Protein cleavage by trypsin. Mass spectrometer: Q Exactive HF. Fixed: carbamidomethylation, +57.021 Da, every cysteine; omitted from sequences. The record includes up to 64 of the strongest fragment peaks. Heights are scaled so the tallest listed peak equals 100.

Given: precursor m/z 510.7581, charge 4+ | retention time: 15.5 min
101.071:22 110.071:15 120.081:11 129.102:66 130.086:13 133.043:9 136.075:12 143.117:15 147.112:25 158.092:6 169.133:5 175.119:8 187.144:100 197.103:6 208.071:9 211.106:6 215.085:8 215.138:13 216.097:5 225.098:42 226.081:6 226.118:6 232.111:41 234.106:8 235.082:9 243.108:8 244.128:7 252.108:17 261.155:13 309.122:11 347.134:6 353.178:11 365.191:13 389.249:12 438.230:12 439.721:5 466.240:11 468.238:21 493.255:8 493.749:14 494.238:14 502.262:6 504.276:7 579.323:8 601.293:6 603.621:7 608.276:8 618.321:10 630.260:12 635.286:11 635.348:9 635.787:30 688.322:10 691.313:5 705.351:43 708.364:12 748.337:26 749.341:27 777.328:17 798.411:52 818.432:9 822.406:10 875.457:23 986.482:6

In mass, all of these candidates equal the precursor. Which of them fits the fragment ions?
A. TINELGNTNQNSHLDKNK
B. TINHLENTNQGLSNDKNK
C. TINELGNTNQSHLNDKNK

Which one? B, TINHLENTNQGLSNDKNK.

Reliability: firm
Labelled peaks: y1 = 147.112 | y2 = 261.155 | y3 = 389.249 | y4 = 504.276 | y5 = 618.321 | y6 = 705.351 | y6^2+ = 353.178 | y7 = 818.432 | y8 = 875.457 | y8^2+ = 438.230 | y9^2+ = 502.262 | b2 = 215.138 | b4 = 466.240 | b5 = 579.323 | b6 = 708.364 | b7 = 822.406 | y1-18 = 129.102 | y1-17 = 130.086 | y2-17 = 244.128 | y5-17 = 601.293 | y6-17 = 688.322 | y9-17 = 986.482 | y9-18^2+ = 493.255 | y9-17^2+ = 493.749 | a2 = 187.144 | internal NT = 216.097 | internal NQ = 243.108 | internal NH = 252.108 | internal INH = 365.191 | internal NHLE = 494.238 | imm. Q = 101.071 | imm. H = 110.071